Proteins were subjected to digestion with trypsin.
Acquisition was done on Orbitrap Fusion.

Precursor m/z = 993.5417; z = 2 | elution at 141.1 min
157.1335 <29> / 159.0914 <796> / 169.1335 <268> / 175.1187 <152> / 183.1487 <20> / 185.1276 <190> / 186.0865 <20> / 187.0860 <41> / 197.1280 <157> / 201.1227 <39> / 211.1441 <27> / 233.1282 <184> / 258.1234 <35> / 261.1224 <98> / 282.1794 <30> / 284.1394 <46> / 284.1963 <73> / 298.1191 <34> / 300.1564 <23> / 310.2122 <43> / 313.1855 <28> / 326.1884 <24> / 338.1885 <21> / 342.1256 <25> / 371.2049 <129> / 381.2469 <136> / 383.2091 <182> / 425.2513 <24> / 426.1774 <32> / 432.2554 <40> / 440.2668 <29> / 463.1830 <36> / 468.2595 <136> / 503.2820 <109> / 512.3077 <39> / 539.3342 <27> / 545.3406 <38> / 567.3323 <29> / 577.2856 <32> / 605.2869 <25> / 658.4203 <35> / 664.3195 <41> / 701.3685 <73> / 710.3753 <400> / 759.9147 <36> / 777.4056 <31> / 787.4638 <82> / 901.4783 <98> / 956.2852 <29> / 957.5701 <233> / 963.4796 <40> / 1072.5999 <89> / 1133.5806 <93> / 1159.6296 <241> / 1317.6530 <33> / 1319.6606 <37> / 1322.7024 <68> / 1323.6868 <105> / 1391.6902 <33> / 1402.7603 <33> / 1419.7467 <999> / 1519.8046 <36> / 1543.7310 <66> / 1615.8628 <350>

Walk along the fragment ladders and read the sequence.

Converting the precursor at m/z 993.5417 (2+) to neutral mass gives 1985.069 Da.

y series, read from the C-terminus, starting from water plus a proton (19.018):
y1 175.1187: +156.1009 = R
y(n) 432.2554: +257.1367 = a gap consistent with E + K, or R + T
y(n) 545.3406: +113.0852 = L/I
y(n) 658.4203: +113.0797 = L/I
y(n) 787.4638: +129.0435 = E
y(n) 957.5701: +170.1063 = a gap consistent with A + V, or G + L/I
y(n) 1072.5999: +115.0298 = D
y(n) 1159.6296: +87.0297 = S
y(n) 1322.7024: +163.0728 = Y
y(n) 1419.7467: +97.0443 = P
y(n) 1615.8628: +196.1161 = a gap consistent with P + V
Delta (MH+ - last y): 370.21 = a stretch that the mass alone does not identify

b ions, from the N-terminus, starting at a proton (1.007):
b2 185.1276: +184.1203 = a gap consistent with A + L/I
b3 371.2049: +186.0773 = W
b4 468.2595: +97.0546 = P
b5 567.3323: +99.0728 = V

The steps fix (184.1203 Da)WPVPYSD(170.1063 Da)ELL(257.1367 Da)R, where a mass stands for residues that they leave open. Leu and Ile weigh the same, so both are written L.

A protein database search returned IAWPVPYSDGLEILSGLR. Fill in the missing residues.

184.1203: IA, 184.121 by calculation
170.1063: GL, 170.106 by calculation
257.1367: SGL, 257.138 by calculation
Calculated mass 1985.062 Da; observed 1985.069 Da.

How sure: 0.99
Matched peaks: y(1) at 175.1187; y(4) at 432.2554; y(5) at 545.3406; y(6) at 658.4203; y(7) at 787.4638; y(9) at 957.5701; y(10) at 1072.5999; y(11) at 1159.6296; y(12) at 1322.7024; y(13) at 1419.7467; y(13)++ at 710.3753; y(14)++ at 759.9147; y(15) at 1615.8628; y(16)++ at 901.4783; b(2) at 185.1276; b(3) at 371.2049; b(4) at 468.2595; b(5) at 567.3323; y(13)-H2O++ at 701.3685; a(2) at 157.1335; a(4) at 440.2668; a(5) at 539.3342; internal PV-CO at 169.1335; internal PV at 197.1280; internal LS at 201.1227; internal PY-CO at 233.1282; internal AW at 258.1234; internal PY at 261.1224; internal WP at 284.1394; internal GLE at 300.1564; internal WPV at 383.2091; internal PYSD at 463.1830; imm. W at 159.0914
Probable co-eluting peptide: AIVVESETPFAELSIANAGIADISSLSDR (3+), giving b(3) at 284.1963; b(5) at 512.3077; y(7) at 777.4056; y(11) at 1133.5806